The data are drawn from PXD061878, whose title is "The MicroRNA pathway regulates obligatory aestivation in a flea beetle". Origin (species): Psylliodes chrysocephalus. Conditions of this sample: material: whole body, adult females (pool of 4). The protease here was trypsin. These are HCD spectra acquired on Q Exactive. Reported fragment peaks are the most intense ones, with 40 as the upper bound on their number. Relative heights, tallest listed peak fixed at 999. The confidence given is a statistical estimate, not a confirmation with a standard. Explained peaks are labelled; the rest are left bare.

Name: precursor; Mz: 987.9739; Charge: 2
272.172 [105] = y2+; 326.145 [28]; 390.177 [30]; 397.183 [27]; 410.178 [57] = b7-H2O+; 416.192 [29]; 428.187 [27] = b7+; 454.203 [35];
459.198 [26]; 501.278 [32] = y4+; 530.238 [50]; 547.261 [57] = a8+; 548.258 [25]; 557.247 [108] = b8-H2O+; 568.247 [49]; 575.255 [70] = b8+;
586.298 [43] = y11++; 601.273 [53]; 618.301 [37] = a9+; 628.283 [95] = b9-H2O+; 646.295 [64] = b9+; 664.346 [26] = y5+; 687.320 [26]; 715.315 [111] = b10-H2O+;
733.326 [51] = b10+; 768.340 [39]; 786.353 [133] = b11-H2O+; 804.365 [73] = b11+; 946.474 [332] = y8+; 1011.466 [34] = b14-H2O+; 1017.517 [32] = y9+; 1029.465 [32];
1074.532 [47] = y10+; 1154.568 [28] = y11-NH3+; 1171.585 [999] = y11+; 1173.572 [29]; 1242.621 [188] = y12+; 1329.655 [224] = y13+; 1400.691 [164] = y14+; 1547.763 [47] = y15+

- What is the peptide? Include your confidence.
  AGGAGGGFASAPGAPANYTQPR
Confidence: 0.99